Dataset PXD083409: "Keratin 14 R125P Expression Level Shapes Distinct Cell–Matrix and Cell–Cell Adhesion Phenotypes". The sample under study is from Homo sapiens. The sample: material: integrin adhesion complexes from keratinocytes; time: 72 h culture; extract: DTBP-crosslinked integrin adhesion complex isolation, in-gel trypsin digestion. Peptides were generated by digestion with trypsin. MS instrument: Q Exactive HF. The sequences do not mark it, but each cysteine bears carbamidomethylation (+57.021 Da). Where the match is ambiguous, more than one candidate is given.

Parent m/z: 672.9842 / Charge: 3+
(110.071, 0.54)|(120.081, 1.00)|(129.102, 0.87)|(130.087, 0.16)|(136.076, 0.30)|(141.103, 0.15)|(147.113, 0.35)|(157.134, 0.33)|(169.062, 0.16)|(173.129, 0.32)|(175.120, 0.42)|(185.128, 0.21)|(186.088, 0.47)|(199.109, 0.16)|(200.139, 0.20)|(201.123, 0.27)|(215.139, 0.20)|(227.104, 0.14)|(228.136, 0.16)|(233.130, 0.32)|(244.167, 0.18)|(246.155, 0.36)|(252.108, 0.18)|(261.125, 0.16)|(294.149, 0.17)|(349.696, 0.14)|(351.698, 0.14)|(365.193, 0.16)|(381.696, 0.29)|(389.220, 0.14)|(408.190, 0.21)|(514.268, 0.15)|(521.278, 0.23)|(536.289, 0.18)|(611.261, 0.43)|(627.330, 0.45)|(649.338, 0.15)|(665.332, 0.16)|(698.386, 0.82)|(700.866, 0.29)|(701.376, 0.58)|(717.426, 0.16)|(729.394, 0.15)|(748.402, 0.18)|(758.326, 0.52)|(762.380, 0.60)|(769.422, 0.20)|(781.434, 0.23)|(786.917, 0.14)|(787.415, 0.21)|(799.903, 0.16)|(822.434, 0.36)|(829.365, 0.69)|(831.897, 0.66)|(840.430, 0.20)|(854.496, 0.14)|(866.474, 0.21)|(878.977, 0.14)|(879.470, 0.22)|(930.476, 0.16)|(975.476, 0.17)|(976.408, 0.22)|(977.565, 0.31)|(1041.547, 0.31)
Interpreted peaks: 147.11 (y1) | 294.15 (y2) | 521.28 (y4) | 781.43 (y6) | 1041.55 (y8) | 252.11 (b2) | 365.19 (b3) | 611.26 (b5) | 758.33 (b6) | 829.37 (b7) | 976.41 (b8) | 129.10 (y1-H2O) | 130.09 (y1-NH3) | 717.43 (y6-CH4SO) | 389.22 (internal FIQ) | 408.19 (internal PYF) | 649.34 (internal PYFIQ) | 748.40 (internal PYFIQV) | 110.07 (immonium H) | 120.08 (immonium F) | 136.08 (immonium Y)
Putative IDs:
  HNIMDFAM[Oxidation]PYFIQVM[Oxidation]K - confident
Calculated mass: 2015.9307 Da; Mass error: +0.0 ppm; Intensity explained: 39%; Bonds covered: 10 of 15; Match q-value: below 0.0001; Observed mass: 2015.931 Da; Order not fixed by the main ion series: H1-N2, M4-D5, P9-Y10, F11-I12, Q13-V14